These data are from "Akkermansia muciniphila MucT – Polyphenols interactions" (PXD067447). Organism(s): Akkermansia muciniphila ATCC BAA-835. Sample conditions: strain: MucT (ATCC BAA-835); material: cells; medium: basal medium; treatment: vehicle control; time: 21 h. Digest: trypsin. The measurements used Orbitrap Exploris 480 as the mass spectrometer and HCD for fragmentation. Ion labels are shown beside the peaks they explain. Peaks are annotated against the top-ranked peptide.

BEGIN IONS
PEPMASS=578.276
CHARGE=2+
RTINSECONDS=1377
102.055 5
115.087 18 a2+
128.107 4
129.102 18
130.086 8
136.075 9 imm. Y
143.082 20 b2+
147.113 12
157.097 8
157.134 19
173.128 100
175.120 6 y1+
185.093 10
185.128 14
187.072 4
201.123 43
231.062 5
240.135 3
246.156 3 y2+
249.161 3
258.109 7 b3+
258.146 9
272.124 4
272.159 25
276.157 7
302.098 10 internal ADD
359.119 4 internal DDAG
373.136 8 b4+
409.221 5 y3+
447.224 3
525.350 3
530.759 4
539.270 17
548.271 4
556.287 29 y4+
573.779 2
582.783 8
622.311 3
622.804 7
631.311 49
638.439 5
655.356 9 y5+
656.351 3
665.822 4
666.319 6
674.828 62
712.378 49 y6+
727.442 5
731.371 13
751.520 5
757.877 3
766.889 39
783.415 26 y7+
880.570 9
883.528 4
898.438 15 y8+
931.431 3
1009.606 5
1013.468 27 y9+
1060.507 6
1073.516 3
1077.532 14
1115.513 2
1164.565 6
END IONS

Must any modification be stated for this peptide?
No reportable modification.

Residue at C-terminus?
Arginine [R].

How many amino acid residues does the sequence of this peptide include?
Peptide length = 11 residues.

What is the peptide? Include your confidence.
AADDAGVFYAR
Conf.: 99%
Probably mixed in: SIAISPSPFRETGNEK, 3+, precursor 578.30. Ions: 147.113 [y1+]; 201.123 [b2+]; 272.159 [b3+]; 276.157 [y2+]; 548.271 [y5+]; 1077.532 [y9+]; 1164.565 [y10+]